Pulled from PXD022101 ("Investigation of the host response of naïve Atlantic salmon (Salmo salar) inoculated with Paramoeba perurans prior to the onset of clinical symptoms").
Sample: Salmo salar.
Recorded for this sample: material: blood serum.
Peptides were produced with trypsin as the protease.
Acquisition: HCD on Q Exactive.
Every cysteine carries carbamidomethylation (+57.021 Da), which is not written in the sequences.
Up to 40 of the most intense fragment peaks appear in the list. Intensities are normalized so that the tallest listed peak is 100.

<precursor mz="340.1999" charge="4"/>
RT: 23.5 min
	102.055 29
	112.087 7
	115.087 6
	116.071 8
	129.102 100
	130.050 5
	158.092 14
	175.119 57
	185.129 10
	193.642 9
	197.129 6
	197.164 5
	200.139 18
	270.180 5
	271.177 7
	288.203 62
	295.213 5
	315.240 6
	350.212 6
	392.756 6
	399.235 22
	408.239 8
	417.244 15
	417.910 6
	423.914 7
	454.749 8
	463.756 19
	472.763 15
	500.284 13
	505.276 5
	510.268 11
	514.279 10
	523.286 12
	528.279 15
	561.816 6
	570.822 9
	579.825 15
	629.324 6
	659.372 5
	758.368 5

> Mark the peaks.
175.119,y1
288.203,y2
417.244,y3
659.372,y5
408.239,y6++
472.763,y7++
523.286,y8++
579.825,y9++
200.139,b2
350.212,b6++
158.092,y1-NH3
271.177,y2-NH3
399.235,y3-H2O
528.279,y4-H2O
463.756,y7-H2O++
514.279,y8-H2O++
570.822,y9-H2O++
295.213,b3-H2O
500.284,int. LTER
102.055,E immonium
112.087,R-NH3 immonium

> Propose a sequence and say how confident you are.
AKLTERLEELR
Assignment confidence: confident

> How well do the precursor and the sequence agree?
Taking 340.2004 as the calculated m/z, the error equals -1.5 ppm.

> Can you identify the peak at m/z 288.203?
The peak at m/z 288.203 comes from y2, that is, the last 2 residues (LR), charge 1+.

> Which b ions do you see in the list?
b2 and b6.

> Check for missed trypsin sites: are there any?
2 in total, after K2 and R6.